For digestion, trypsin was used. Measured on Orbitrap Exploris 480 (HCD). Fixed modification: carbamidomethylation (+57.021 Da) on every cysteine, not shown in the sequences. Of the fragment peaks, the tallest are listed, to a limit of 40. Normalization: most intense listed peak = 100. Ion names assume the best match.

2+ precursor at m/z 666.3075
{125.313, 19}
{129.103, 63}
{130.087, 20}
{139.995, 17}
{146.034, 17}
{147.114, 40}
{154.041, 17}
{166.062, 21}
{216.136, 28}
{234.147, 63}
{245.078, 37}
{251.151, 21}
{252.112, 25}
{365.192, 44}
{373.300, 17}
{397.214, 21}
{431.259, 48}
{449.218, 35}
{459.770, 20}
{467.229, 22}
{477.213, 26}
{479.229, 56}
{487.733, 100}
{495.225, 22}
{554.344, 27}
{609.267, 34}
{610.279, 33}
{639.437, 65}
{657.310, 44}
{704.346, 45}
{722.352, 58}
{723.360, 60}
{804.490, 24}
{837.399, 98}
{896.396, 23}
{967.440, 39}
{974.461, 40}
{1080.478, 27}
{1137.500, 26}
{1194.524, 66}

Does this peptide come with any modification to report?
Negative.

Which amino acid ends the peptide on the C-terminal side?
Lysine (K).

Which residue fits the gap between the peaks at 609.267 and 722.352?
The two peaks differ by 113.085; this matches leucine or isoleucine (L/I), residue mass 113.084.

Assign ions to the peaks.
y1-H2O at 129.10, y1-NH3 at 130.09, y1 at 147.11, y2-H2O at 216.14, y2 at 234.15, b2 at 245.08, IH internal at 251.15, HN internal at 252.11, y3 at 365.19, a4 at 467.23, b4-H2O at 477.21, y4 at 479.23, y8^2+ at 487.73, b4 at 495.23, b5 at 609.27, y5 at 610.28, parent-H2O^2+ at 657.31, b6-H2O at 704.35, b6 at 722.35, y6 at 723.36, y7 at 837.40, b8 at 967.44, y8 at 974.46, b9-H2O at 1080.48

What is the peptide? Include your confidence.
EDIHNLMNMSK (0.99)

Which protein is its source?
Eukaryotic translation initiation factor 3 subunit A (LOC113502878, A0A7E5WI27), residues 256 to 266.